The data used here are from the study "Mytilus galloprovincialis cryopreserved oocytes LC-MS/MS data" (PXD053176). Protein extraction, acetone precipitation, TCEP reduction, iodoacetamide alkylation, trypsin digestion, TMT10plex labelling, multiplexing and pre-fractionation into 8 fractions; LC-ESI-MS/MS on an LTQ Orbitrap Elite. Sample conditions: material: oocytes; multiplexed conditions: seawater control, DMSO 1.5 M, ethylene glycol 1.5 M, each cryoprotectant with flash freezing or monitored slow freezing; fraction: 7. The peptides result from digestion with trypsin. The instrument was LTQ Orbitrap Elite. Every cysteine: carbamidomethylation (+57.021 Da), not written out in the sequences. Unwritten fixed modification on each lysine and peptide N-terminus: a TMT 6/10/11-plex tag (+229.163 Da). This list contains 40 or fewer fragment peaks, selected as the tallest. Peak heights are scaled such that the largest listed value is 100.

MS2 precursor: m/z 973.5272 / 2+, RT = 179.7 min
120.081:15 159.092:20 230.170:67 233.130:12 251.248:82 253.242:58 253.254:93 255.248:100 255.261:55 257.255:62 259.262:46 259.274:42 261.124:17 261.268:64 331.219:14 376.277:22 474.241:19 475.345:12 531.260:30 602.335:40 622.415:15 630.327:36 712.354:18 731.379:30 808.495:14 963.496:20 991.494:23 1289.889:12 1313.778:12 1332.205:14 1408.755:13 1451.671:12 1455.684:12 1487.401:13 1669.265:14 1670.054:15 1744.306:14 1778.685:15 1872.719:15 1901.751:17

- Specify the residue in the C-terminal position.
  Lysine [K].

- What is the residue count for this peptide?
  12 residues in total.

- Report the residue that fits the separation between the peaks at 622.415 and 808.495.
  A difference of 186.080 is observed; it matches tryptophan (W), residue mass 186.079.

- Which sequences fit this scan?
  EDGVTPYFWFVK - firm

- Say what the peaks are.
  y1 +K	376.277
y2 +V	475.345
y3 +F	622.415
y4 +W	808.495
b2 +ED	474.241
b3 +G	531.260
b4 +V	630.327
b5 +T	731.379
b7 +PY	991.494
a1	331.219
a4	602.335
a7	963.496
immonium F	120.081
immonium W	159.092
tag ion	230.170

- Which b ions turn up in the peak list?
  b2, b3, b4, b5 and b7.

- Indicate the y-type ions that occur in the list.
  y1, y2, y3 and y4.